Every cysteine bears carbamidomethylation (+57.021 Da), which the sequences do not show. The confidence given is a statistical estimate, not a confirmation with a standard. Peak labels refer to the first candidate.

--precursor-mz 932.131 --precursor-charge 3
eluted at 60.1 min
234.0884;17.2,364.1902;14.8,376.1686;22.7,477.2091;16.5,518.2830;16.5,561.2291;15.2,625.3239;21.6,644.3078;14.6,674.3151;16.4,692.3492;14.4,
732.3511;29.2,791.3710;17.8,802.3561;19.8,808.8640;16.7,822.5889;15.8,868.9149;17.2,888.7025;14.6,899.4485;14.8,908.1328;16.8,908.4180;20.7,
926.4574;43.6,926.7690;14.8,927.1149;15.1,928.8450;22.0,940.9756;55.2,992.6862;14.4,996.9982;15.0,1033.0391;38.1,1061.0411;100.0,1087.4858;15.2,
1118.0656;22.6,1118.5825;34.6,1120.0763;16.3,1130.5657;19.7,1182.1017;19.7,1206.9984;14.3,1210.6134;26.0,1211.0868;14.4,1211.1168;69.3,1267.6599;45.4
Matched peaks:
- y6, 732.3511
- y10, 1130.5657
- y14++, 791.3710
- y18++, 996.9982
- y20++ +GA, 1061.0411
- y22++ +EL, 1182.1017
- y23++ +G, 1210.6134
- b5, 561.2291
- b6 +L, 674.3151
- b8 +GA, 802.3561
- y5-NH3, 644.3078
- a2, 234.0884
- p-NH3+++, 926.4574
- y23++ isotope, 1211.1168
Top candidate: TCLGELGAIAQVHAENGDIIAQEQTR
Confidence: 0.90
Theoretical neutral mass: 2793.3716 Da | Share of listed intensity explained: 44% | Backbone bonds with an ion: 8 of 25 | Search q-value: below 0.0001 | From protein: Dihydropyrimidinase-related protein 3 (DPYSL3, Q14195) | Measured neutral mass: 2793.371 Da | Cleavage: one end was not made by the enzyme

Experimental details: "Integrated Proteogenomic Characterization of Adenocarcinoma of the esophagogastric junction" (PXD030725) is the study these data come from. The sample was taken from Homo sapiens. Experimental condition: material: esophagogastric junction tissue. Protein digestion was performed with trypsin. Measured on autoflex.